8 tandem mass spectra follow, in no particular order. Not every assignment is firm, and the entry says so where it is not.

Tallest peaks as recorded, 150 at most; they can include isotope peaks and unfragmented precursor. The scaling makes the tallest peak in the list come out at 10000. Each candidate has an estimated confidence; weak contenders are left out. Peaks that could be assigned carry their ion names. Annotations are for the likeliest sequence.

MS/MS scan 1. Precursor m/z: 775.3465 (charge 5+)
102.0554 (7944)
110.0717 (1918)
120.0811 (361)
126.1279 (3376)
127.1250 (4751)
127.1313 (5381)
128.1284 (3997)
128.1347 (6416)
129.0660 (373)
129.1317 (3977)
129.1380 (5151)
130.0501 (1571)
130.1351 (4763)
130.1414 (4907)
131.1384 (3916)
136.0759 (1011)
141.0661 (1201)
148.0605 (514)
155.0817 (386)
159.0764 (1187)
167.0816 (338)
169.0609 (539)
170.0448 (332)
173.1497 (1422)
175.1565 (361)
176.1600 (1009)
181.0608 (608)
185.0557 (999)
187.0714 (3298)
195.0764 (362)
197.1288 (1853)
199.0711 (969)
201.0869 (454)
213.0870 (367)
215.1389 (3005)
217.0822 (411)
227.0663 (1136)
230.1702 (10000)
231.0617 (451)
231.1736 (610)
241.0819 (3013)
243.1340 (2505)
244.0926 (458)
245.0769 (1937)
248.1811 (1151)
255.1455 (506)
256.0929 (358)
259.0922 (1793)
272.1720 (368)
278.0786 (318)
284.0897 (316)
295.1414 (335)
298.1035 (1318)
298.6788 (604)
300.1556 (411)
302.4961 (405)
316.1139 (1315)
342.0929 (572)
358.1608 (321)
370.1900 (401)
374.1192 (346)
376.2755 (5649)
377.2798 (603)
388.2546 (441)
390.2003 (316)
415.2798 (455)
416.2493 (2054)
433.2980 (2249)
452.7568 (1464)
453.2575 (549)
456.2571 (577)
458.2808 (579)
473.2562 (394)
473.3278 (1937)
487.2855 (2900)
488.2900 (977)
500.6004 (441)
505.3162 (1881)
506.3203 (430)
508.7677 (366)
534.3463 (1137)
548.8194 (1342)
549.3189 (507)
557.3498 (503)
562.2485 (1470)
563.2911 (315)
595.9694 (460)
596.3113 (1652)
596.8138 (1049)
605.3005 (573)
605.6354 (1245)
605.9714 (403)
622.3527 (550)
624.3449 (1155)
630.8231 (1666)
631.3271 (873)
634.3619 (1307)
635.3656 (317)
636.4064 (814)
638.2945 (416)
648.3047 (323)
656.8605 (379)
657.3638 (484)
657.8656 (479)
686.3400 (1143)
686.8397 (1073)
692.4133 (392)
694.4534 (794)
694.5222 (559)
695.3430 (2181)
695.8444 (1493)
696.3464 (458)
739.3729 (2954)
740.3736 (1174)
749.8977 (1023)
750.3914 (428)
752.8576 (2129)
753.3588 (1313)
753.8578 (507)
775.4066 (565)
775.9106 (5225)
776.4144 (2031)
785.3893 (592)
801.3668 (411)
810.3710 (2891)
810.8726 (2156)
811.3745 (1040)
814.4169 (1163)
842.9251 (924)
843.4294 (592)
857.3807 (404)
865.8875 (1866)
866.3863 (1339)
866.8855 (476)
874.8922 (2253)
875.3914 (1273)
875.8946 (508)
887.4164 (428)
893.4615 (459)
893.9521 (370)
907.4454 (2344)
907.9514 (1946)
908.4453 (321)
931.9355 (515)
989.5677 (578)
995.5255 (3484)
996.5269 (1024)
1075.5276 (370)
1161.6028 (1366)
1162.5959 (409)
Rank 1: unidentified

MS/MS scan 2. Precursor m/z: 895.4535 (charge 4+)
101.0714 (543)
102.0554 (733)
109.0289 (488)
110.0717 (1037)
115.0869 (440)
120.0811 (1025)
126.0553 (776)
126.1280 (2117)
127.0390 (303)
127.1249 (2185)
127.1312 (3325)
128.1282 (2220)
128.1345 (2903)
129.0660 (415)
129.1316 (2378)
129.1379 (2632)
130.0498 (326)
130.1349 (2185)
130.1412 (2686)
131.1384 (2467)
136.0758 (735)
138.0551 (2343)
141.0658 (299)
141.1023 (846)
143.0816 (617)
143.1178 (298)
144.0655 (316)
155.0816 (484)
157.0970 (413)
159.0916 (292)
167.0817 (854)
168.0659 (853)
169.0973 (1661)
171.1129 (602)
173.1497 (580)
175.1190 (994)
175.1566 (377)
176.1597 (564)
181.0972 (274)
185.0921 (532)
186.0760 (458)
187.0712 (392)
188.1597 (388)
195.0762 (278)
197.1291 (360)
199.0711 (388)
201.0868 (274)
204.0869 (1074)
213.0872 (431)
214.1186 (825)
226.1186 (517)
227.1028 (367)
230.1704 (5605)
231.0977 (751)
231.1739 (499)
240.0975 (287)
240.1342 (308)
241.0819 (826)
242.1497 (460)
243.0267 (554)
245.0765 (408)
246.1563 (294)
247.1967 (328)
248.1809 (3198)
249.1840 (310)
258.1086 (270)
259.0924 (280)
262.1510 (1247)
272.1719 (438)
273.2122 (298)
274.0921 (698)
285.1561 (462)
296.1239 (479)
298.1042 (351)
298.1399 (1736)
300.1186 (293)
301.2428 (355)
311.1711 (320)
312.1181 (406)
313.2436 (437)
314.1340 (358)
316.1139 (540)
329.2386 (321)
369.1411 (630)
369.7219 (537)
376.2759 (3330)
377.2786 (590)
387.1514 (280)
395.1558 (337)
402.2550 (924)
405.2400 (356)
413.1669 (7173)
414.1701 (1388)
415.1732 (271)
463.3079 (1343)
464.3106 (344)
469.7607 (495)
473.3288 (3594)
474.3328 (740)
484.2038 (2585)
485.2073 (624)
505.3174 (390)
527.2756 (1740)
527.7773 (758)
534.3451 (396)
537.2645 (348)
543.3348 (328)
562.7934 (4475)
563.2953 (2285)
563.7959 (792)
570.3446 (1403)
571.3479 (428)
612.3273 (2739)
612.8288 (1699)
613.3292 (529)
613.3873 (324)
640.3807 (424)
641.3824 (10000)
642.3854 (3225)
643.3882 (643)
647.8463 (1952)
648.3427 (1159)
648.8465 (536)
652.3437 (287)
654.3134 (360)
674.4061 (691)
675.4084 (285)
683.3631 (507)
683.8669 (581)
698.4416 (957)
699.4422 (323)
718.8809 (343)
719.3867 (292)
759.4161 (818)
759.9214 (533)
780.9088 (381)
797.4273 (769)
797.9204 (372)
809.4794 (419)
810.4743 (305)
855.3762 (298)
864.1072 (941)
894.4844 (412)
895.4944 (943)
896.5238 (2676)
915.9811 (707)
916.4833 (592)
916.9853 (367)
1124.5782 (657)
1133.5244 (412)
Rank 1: unknown

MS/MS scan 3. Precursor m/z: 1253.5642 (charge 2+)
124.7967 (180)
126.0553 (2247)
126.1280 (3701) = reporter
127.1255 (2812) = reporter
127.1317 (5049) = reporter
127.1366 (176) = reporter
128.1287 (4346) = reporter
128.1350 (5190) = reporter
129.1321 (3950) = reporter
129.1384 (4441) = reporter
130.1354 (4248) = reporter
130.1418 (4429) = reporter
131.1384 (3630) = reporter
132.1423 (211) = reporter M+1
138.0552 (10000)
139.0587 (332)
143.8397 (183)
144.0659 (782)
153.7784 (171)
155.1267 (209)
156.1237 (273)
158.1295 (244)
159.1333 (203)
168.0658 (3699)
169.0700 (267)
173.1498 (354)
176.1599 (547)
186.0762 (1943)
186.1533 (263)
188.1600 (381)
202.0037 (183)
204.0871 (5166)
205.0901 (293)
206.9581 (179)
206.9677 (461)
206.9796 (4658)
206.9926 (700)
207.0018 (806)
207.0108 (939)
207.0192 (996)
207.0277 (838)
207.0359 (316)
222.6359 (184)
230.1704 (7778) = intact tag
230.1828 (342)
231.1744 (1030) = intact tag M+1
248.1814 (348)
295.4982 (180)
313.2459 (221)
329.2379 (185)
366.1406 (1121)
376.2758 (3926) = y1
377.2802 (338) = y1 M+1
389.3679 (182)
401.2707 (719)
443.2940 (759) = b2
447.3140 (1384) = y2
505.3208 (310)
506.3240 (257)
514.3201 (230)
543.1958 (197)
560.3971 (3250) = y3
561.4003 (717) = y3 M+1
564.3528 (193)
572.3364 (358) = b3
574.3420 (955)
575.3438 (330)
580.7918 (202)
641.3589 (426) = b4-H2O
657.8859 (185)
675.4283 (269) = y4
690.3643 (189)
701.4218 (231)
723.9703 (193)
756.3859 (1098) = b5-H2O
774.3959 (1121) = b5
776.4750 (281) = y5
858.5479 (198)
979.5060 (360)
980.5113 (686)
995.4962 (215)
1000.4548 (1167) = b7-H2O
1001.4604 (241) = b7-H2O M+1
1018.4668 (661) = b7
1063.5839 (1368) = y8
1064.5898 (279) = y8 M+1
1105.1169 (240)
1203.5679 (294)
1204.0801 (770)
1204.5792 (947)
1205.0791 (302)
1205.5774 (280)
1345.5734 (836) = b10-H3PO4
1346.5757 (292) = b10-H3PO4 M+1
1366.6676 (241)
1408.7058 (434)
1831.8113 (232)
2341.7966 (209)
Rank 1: [+229.1629]-GRESDEDT[+79.9663]EDASETDLAK[+229.1629] (prob. 50%) or [+229.1629]-GRES[+79.9663]DEDTEDASETDLAK[+229.1629] (prob. 50%)
The site of the modification is ambiguous.

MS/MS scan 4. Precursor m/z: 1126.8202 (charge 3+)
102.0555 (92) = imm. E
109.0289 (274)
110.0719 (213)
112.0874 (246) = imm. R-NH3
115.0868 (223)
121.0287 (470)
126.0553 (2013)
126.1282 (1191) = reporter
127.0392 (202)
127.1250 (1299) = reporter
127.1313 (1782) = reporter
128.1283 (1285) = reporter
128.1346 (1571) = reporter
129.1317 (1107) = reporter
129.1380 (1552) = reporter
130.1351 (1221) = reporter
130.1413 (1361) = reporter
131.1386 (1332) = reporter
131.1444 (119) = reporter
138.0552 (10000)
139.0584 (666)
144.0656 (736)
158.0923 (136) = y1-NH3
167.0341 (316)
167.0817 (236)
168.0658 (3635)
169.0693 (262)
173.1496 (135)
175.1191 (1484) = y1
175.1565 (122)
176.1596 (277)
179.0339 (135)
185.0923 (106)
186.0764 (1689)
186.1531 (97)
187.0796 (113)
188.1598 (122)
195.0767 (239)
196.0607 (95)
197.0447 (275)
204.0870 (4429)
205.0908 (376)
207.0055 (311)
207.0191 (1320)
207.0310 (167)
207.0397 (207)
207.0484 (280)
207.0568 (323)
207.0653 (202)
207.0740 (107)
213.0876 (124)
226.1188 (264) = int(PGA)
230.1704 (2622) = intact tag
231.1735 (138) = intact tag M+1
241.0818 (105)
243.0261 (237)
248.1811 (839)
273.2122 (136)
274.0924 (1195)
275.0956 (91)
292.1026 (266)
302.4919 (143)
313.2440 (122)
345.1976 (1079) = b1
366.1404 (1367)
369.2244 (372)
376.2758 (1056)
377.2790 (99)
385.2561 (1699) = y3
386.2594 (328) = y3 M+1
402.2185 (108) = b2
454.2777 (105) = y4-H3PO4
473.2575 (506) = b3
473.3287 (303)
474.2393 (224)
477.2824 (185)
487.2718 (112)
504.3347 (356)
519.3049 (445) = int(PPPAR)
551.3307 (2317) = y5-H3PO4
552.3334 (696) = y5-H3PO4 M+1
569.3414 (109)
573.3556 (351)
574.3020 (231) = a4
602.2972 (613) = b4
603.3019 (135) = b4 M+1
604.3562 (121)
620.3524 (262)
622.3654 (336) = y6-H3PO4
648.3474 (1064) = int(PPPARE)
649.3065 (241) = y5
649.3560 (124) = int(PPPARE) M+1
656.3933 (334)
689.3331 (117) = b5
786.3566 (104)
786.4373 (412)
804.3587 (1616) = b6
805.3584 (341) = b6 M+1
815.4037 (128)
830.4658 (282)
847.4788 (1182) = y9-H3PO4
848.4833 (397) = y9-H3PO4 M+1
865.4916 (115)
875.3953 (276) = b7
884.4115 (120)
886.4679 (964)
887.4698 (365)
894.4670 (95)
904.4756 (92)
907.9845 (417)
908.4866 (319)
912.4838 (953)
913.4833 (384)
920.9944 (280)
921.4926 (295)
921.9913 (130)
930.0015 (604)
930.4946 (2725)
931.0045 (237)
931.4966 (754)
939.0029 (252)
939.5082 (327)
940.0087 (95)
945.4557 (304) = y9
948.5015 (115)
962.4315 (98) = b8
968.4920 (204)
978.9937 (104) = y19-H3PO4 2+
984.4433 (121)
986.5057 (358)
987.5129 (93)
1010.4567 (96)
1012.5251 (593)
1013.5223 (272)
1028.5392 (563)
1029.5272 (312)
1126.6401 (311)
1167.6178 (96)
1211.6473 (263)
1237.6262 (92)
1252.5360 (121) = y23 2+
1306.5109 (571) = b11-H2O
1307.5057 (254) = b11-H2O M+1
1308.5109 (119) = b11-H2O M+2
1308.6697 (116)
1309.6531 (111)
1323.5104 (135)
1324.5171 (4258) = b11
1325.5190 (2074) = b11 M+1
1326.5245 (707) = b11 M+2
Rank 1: [+229.1629]-DGAESDASSC[+57.0215]DPPPAREPPTS[+79.9663]PGAAPS[+79.9663]PLR (prob. 90%) or [+229.1629]-DGAESDASSC[+57.0215]DPPPAREPPT[+79.9663]SPGAAPS[+79.9663]PLR (prob. 10%)
The site of the modification is ambiguous.

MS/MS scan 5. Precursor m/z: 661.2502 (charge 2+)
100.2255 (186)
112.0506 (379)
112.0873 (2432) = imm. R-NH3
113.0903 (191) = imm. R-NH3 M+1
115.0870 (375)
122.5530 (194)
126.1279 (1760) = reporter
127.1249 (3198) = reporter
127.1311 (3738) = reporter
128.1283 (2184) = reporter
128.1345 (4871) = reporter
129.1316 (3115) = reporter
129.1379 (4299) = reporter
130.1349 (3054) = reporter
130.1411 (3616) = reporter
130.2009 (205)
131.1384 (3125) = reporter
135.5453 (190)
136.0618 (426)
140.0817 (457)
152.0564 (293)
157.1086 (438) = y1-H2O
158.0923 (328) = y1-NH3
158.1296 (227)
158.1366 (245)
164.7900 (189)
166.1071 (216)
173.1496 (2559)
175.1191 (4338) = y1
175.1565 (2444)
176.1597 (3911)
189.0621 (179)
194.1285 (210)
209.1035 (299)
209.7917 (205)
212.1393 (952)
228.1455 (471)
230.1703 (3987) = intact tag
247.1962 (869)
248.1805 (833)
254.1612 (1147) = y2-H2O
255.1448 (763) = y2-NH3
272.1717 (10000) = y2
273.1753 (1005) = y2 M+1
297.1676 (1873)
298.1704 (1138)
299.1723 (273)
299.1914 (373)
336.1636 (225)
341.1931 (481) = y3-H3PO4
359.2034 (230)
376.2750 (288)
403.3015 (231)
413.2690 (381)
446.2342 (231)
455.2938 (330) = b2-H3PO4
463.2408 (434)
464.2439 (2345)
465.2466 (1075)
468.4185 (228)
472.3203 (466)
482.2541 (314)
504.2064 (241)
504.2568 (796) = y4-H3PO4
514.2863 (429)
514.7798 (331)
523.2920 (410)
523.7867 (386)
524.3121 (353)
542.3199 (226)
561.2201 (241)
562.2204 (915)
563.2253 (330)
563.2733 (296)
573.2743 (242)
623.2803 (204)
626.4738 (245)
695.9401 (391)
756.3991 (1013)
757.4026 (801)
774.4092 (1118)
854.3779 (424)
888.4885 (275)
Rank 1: [+229.1629]-S[+79.9663]RS[+79.9663]YS[+79.9663]PR (prob. 85%) or [+229.1629]-S[+79.9663]RSY[+79.9663]S[+79.9663]PR (prob. 10%)
The site of the modification is ambiguous.

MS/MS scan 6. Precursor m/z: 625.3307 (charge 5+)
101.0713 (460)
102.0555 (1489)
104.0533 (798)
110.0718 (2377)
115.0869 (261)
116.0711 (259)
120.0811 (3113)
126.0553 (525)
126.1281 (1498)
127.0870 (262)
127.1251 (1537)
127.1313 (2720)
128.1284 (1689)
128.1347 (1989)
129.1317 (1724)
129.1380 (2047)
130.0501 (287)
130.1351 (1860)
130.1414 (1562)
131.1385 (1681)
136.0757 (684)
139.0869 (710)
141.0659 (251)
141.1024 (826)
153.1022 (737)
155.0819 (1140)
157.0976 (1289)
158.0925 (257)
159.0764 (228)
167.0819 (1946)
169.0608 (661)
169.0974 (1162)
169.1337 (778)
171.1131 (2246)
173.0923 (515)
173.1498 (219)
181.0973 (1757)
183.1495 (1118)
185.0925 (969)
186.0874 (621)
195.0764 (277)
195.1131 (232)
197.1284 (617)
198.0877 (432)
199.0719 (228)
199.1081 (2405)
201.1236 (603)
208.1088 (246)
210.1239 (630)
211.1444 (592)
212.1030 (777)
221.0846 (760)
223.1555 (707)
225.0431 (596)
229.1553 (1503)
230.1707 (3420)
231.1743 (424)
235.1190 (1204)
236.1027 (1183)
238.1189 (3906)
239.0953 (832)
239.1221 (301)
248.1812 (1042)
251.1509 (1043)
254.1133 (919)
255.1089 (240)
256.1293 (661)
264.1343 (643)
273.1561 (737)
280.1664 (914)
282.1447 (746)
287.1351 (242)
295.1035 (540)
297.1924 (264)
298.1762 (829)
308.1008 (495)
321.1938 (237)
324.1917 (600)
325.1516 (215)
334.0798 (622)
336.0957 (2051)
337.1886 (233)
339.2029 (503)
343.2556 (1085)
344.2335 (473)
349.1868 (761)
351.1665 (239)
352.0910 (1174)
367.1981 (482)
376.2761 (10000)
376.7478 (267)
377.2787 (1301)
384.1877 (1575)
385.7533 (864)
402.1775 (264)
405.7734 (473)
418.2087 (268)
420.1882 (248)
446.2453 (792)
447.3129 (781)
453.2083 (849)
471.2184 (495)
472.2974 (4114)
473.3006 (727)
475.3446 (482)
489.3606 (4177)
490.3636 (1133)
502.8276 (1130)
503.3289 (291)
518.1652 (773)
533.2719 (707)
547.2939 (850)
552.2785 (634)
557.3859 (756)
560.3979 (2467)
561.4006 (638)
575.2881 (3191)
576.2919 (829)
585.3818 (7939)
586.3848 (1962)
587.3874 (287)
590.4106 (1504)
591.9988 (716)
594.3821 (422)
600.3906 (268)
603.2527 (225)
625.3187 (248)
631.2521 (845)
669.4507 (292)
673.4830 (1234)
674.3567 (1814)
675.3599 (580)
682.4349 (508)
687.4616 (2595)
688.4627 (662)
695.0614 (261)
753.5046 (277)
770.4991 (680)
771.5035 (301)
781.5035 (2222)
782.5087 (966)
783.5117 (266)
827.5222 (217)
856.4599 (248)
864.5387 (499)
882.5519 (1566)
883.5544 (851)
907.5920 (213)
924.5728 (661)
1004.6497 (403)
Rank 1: no reliable match

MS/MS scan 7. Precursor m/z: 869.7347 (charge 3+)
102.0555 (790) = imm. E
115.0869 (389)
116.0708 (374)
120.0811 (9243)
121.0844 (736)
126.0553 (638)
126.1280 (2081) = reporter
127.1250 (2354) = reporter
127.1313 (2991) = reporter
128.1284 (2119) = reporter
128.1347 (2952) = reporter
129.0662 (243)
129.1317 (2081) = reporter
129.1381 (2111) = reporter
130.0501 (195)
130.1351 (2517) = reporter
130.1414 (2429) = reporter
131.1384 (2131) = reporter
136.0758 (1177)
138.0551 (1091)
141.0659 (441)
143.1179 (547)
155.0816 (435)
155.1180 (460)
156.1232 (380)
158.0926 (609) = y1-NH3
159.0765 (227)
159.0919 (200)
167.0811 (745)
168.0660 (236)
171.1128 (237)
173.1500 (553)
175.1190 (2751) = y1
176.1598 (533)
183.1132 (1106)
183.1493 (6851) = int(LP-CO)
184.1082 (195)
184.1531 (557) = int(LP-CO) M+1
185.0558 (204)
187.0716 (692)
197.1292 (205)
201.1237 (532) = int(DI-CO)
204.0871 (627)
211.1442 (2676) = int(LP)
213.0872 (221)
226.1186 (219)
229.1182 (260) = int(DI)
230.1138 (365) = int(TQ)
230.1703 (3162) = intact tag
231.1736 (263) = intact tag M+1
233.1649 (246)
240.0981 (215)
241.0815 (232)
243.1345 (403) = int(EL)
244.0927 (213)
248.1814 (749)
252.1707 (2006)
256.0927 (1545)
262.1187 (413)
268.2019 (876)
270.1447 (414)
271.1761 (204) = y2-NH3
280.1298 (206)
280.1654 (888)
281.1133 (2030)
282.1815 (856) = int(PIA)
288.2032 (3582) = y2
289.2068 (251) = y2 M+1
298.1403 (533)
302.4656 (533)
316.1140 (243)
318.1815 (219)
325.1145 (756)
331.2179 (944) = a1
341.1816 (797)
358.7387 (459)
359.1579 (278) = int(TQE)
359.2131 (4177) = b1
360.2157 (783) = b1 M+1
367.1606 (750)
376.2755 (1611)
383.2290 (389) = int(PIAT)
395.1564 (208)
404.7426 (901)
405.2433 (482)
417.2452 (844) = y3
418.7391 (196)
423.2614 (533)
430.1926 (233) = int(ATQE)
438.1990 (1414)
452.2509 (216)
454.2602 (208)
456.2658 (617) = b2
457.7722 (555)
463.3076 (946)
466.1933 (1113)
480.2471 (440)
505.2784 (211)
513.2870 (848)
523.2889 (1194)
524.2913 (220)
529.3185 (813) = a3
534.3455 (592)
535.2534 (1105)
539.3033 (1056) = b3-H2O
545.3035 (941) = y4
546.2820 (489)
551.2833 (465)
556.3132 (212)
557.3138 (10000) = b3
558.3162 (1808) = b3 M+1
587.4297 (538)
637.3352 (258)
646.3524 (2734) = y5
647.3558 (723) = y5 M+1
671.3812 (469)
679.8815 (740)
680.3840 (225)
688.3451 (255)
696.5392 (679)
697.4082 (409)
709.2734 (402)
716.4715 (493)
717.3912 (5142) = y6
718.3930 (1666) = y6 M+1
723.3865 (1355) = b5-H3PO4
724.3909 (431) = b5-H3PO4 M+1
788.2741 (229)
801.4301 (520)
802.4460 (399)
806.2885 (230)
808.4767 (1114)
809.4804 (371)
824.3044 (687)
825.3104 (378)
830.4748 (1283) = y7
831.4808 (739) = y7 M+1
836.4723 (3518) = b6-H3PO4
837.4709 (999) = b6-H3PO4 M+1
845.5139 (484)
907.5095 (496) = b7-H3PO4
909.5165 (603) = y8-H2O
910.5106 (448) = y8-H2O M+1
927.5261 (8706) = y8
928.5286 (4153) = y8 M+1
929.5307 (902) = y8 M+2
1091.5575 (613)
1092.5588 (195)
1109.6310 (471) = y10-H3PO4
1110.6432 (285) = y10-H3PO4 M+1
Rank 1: [+229.1629]-EPTPS[+79.9663]IAS[+79.9663]DIS[+79.9663]LPIATQELR (prob. 98%)

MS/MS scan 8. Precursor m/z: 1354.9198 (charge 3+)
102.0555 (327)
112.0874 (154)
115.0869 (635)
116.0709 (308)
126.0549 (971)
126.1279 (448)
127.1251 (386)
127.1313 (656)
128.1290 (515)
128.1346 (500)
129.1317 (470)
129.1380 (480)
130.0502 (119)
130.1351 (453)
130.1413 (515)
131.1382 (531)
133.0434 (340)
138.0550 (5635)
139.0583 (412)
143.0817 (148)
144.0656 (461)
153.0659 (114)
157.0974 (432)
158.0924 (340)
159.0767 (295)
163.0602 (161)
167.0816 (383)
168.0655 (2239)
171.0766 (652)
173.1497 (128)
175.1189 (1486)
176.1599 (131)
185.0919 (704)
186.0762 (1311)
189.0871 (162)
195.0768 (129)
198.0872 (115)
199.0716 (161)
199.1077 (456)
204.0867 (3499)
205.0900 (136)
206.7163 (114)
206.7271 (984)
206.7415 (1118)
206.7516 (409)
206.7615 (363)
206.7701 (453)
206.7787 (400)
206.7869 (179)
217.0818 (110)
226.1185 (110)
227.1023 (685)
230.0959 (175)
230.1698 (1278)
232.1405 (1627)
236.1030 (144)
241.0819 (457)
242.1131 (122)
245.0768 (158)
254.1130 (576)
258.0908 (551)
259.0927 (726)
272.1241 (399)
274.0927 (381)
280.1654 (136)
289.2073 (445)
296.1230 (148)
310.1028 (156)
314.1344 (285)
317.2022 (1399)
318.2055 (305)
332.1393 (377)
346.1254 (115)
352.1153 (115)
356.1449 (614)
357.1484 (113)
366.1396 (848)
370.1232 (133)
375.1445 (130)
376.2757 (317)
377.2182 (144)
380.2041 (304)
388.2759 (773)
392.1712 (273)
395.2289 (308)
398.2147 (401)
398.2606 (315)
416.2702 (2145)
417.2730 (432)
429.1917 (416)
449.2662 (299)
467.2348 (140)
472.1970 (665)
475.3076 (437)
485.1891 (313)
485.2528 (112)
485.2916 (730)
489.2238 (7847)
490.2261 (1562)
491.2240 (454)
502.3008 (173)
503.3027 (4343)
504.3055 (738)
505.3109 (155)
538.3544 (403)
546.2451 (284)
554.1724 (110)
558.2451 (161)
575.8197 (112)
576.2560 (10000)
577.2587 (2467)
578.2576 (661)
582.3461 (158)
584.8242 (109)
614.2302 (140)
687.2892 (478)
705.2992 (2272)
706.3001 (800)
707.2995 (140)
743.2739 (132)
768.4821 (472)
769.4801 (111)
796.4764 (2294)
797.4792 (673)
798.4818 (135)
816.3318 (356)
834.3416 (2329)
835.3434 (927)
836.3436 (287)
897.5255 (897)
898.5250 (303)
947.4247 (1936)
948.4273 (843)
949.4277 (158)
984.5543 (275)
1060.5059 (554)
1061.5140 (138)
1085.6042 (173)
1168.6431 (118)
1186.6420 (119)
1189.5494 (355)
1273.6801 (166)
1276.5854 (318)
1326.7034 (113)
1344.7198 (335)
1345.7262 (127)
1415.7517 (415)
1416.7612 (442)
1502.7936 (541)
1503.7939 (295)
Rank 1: unknown

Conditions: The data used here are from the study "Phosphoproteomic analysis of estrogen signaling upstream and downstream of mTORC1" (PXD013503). The sample derives from Homo sapiens. Cells digested with trypsin, TMT-labelled, phosphopeptide-enriched and fractionated; LC-MS/MS on a Q Exactive. Data acquired on Q Exactive.